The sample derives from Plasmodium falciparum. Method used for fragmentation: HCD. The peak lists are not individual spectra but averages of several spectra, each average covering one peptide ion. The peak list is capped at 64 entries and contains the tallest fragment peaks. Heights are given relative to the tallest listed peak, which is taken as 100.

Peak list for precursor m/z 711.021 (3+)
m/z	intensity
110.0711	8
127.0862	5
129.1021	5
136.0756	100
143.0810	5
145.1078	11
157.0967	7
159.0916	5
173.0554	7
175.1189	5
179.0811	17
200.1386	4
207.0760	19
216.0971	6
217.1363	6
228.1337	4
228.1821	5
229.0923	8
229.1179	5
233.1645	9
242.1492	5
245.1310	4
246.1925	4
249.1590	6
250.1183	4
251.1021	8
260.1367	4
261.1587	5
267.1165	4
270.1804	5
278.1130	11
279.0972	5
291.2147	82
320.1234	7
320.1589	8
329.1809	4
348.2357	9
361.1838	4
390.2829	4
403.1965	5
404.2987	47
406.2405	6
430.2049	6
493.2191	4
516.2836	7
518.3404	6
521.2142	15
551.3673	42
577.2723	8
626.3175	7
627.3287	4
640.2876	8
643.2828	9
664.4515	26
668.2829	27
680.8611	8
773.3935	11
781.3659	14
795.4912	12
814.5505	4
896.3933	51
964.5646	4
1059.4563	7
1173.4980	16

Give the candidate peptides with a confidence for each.
[iTRAQ4plex]-DTC[Carbamidomethyl]FLDYNYMLFLK[iTRAQ4plex]
Assignment confidence: 0.99

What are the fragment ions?
* 136.0756 = imm. Y
* 291.2147 = y(1)
* 896.3933 = b(6)
* 404.2987 = y(2)
* 551.3673 = y(3)
* 668.2829 = b(4)
* 664.4515 = y(4)
* 1173.4980 = b(8)
* 521.2142 = b(3)
* 781.3659 = b(5)
* 795.4912 = y(5)
* 145.1078 = whole tag
* 278.1130 = internal YN
* 233.1645 = internal FL-CO
* 640.2876 = a(4)
* 251.1021 = internal DY-CO
* 1059.4563 = b(7)
* 217.1363 = internal ML-CO
* 229.1179 = internal LD
* 279.0972 = internal DY
* 261.1587 = internal FL
* 245.1310 = internal ML
* 250.1183 = internal YN-CO
* 260.1367 = b(1)
* 493.2191 = a(3)
* 361.1838 = b(2)

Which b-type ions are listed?
b1, b2, b3, b4, b5, b6, b7 and b8.

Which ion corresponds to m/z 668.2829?
m/z 668.2829, ion b(4), the first 4 residues (DTCF), charge 1+.